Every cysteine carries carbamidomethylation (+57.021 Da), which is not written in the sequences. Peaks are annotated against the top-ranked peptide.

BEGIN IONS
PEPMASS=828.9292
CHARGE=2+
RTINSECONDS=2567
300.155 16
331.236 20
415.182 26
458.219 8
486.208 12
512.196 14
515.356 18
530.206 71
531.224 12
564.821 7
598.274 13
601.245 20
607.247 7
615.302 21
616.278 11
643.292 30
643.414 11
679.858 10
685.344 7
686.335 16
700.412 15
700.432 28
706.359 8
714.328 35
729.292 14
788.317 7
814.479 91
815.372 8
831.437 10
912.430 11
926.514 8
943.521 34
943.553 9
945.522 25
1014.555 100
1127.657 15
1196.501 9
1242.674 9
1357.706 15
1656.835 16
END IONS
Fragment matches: 331.236 is y3 | 515.356 is y5 | 643.414 is y6 | 700.432 is y7 | 814.479 is y8 | 943.521 is y9 | 1014.555 is y10 | 1127.657 is y11 | 1242.674 is y12 | 1357.706 is y13 | 300.155 is b3 | 415.182 is b4 | 530.206 is b5 | 643.292 is b6 | 714.328 is b7 | 706.359 is y14-17^2+ | 512.196 is b5-18 | 1196.501 is b12-17 | 615.302 is a6 | 686.335 is a7 | 1656.835 is parent
Best candidate: DIADDLAENGQALALK
How sure: 0.99
Error: +4.4 ppm | Matched intensity: 74% | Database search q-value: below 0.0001 | From protein: DNA mismatch repair protein MutL (mutL, B8H173) | Protein's organism: Caulobacter vibrioides | Measured neutral mass: 1655.844 Da | Order not shown by the fragments: D1-A3, A12-L13, A14-K16

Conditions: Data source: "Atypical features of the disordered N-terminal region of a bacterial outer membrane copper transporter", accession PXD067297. Sample organism: Caulobacter vibrioides NA1000. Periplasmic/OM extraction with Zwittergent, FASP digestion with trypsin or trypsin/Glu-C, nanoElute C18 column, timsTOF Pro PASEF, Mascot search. The protein sample was treated with trypsin for digestion. The mass spectrometer was timsTOF Pro.